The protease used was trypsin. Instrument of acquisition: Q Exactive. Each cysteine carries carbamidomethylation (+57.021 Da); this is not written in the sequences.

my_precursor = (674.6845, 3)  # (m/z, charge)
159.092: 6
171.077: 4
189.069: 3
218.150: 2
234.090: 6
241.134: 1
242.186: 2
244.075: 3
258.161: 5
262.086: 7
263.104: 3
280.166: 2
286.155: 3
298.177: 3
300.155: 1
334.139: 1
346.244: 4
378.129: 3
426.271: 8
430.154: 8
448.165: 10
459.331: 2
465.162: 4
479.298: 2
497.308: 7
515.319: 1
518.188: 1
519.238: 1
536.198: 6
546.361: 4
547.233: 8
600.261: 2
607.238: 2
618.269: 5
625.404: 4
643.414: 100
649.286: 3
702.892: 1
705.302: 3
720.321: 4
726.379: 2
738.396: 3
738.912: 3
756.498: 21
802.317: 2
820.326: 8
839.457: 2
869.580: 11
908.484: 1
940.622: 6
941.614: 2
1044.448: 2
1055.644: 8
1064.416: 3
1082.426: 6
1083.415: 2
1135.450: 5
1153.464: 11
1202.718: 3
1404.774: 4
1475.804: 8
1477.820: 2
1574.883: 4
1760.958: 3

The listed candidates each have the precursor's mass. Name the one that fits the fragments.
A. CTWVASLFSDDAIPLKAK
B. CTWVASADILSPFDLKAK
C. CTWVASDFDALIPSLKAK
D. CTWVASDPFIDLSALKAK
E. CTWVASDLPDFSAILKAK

Option C: CTWVASDFDALIPSLKAK. The number of matched b and y ions is 14 for A, 14 for B, 23 for C, 16 for D and 16 for E.

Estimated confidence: 99%
What each peak is: imm W 159.09, y2 218.15, a2 234.09, internal LK 242.19, b2-H2O 244.08, internal WV-CO 258.16, b2 262.09, internal DF 263.10, internal IPS-H2O 280.17, internal WV 286.16, internal IPS 298.18, internal DAL 300.16, internal FDA 334.14, y3 346.24, internal DFD 378.13, internal PSLK 426.27, b3-H2O 430.15, b3 448.17, y4 459.33, internal SDFD 465.16, internal PSLKA 497.31, a4 519.24, y5 546.36, b4 547.23, b5-H2O 600.26, b5 618.27, y6-H2O 625.40, y6 643.41, y13++ 702.89, b6 705.30, y7 756.50, b7-H2O 802.32, b7 820.33, y8 869.58, y9 940.62, y10 1055.64, b9-H2O 1064.42, b9 1082.43, b10-H2O 1135.45, b10 1153.46, y11 1202.72, y13 1404.77, y14 1475.80, y15 1574.88, y16 1760.96